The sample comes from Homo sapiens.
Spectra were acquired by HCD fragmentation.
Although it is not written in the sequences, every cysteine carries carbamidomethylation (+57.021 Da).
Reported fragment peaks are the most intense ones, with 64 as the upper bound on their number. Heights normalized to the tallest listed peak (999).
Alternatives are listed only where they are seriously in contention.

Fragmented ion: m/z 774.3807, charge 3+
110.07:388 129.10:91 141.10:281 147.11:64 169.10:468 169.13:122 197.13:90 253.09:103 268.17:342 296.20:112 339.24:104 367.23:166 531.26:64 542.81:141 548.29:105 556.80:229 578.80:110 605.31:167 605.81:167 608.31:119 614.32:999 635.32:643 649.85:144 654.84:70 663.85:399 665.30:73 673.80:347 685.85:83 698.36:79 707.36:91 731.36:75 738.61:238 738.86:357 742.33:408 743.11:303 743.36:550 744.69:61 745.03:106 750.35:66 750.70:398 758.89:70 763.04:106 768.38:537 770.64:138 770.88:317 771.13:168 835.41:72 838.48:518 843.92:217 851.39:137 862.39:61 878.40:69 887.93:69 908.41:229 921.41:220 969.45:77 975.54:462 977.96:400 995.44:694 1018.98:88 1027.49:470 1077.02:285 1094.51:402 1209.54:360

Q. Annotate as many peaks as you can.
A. 548.29 (y4) | 635.32 (y5) | 750.35 (y6) | 851.39 (y7) | 908.41 (y8) | 995.44 (y9) | 1094.51 (y10) | 1209.54 (y11) | 673.80 (y12++) | 742.33 (y13++) | 921.41 (y16++) | 977.96 (y17++) | 1027.49 (y18++) | 1077.02 (y19++) | 750.70 (y20+++) | 169.10 (b2) | 268.17 (b3) | 367.23 (b4) | 838.48 (b8) | 975.54 (b9) | 556.80 (b10++) | 614.32 (b11++) | 663.85 (b12++) | 707.36 (b13++) | 843.92 (b16++) | 531.26 (y4-NH3) | 1018.98 (y18-NH3++) | 605.31 (b11-H2O++) | 654.84 (b12-H2O++) | 698.36 (b13-H2O++) | 141.10 (a2) | 339.24 (a4) | 768.38 (precursor-H2O+++) | 169.13 (internal-PV-CO) | 197.13 (internal-PV) | 253.09 (internal-DH) | 296.20 (internal-PVV) | 110.07 (Imm-H) | 605.81 (b11-H2O++ M+1)

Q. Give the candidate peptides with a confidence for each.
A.
1. APVVLSRDHHDVSGTDSPFRE - 99%